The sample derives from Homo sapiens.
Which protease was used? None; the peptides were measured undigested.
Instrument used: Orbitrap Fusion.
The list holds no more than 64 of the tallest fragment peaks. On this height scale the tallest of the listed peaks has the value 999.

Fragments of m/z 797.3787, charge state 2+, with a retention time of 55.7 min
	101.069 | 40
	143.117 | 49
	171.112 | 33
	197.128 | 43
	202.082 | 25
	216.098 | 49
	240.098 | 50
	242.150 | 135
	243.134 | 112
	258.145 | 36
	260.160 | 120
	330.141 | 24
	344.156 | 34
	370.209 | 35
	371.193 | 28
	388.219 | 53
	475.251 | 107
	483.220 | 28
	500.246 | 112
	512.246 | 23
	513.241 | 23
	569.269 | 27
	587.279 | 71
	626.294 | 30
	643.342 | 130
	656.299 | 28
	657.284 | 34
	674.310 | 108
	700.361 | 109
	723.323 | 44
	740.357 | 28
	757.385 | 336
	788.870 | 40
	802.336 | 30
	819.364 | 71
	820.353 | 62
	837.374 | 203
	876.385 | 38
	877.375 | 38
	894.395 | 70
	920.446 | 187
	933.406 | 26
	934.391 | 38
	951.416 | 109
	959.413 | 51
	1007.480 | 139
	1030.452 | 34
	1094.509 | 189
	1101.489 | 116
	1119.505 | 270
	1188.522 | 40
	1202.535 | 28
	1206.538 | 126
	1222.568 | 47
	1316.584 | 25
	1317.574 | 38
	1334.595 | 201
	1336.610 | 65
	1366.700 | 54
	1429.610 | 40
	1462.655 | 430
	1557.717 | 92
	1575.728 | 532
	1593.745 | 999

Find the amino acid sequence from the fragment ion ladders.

Precursor m/z 797.3787 at 2+ works out to 1592.743 Da neutral mass.

From a start of water plus a proton (19.018), the y ions read from the C-terminal end:
y2 260.160: +241.142 = a gap that fits L/I + Q (order open)
y3 388.219: +128.059 = Q
y4 475.251: +87.032 = S
y6 643.342: +168.091 = a gap that fits A + P (order open)
y7 700.361: +57.019 = G
y8 757.385: +57.024 = G
y9 920.446: +163.061 = Y
y10 1007.480: +87.034 = S
y11 1094.509: +87.029 = S
y12 1222.568: +128.059 = Q
y13 1336.610: +114.042 = N
Going from the last y ion to the whole peptide (MH+): 257.14 = a gap that fits E + K, or R + T (order open)

b fragments, read from the N-terminus, starting with one proton (1.007):
b2 171.112: +170.105 = a gap that fits A + V, or G + L/I (order open)
b3 258.145: +87.033 = S
b5 500.246: +242.101 = a gap that fits N + Q (order open)
b6 587.279: +87.033 = S
b7 674.310: +87.031 = S
b8 837.374: +163.064 = Y
b9 894.395: +57.021 = G
b10 951.416: +57.021 = G
b12 1119.505: +168.089 = a gap that fits A + P (order open)
b13 1206.538: +87.033 = S
b14 1334.595: +128.057 = Q
b15 1462.655: +128.060 = Q
MH+ minus water minus the last b ion: 113.08 = L/I

Combined: {170.105}SNQSSYGG{168.089}SQQL. These steps give only the mass of each gap. Leu and Ile weigh the same, so both are written L.

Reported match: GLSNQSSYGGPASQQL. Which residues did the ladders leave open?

- GL: calculated 170.106, observed 170.105
- PA: calculated 168.090, observed 168.089
Whole peptide: calculated 1592.743 Da, measured 1592.743.

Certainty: high
Explained peaks:
143.117	a2
171.112	b2
202.082	int SN
216.098	int QS
242.150	y2-H2O
243.134	y2-NH3
258.145	b3
260.160	y2
330.141	int SNQ
344.156	int SQQ
370.209	y3-H2O
371.193	y3-NH3
388.219	y3
475.251	y4
483.220	b5-NH3
500.246	b5
512.246	int PASQQ
569.269	b6-H2O
587.279	b6
643.342	y6
656.299	b7-H2O
657.284	b7-NH3
674.310	b7
700.361	y7
740.357	y8-NH3
757.385	y8
788.870	prec-NH3++
819.364	b8-H2O
820.353	b8-NH3
837.374	b8
876.385	b9-H2O
877.375	b9-NH3
894.395	b9
920.446	y9
933.406	b10-H2O
934.391	b10-NH3
951.416	b10
1007.480	y10
1030.452	b11-H2O
1094.509	y11
1101.489	b12-H2O
1119.505	b12
1188.522	b13-H2O
1206.538	b13
1222.568	y12
1316.584	b14-H2O
1317.574	b14-NH3
1334.595	b14
1336.610	y13
1462.655	b15
1593.745	prec